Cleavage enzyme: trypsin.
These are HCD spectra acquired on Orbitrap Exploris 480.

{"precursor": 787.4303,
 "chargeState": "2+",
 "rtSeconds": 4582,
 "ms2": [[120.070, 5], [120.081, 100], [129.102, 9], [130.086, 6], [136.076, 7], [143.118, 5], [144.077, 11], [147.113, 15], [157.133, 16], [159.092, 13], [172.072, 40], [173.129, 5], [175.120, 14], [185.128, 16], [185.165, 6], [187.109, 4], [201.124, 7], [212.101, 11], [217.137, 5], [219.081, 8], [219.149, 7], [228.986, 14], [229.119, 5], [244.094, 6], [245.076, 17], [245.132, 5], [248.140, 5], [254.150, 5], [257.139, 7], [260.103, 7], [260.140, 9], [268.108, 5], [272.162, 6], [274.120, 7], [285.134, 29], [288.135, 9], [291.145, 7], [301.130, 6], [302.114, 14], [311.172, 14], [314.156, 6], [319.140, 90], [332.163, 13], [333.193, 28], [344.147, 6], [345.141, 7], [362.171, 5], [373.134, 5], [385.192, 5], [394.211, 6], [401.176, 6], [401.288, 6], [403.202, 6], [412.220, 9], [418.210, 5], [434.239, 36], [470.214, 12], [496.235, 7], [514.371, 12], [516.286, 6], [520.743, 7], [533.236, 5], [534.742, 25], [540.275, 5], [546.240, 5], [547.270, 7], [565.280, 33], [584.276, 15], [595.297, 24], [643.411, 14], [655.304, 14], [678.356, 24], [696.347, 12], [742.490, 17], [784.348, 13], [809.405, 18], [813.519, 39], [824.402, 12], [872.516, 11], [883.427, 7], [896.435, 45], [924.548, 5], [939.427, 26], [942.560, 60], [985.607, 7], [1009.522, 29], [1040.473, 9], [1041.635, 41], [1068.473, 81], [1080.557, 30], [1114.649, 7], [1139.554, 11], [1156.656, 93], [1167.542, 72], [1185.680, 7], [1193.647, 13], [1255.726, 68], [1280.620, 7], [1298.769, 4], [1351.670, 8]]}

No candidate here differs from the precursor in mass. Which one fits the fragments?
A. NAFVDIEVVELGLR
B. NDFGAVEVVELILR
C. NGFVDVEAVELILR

Final answer: C, NGFVDVEAVELILR. Matched b and y fragment ions: 1 for A, 5 for B and 14 for C.

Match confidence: 0.99
Ion assignments: 120.081 (immonium F), 1156.656 (y10), 319.140 (b3), 1255.726 (y11), 942.560 (y8), 1041.635 (y9), 172.072 (b2), 813.519 (y7), 742.490 (y6), 302.114 (b3-NH3), 175.120 (y1), 643.411 (y5), 514.371 (y4), 144.077 (a2), 291.145 (a3), 301.130 (b3-H2O), 401.176 (b4-NH3), 344.147 (int(DVE)), 401.288 (y3), 362.171 (int(FVD)), 533.236 (b5), 418.210 (b4), 924.548 (y8-H2O)
Probable co-eluting peptide: FHPNVTQDEVIALSMIMTWK, charge 3, m/z 787.40; its peaks: 147.113 (y1), 285.134 (b2), 333.193 (y2), 434.239 (y3), 565.280 (y4), 595.297 (b5), 696.347 (b6), 809.405 (y6), 824.402 (b7), 896.435 (y7), 939.427 (b8), 1009.522 (y8), 1068.473 (b9), 1080.557 (y9), 1167.542 (b10), 1193.647 (y10), 1280.620 (b11), 1351.670 (b12)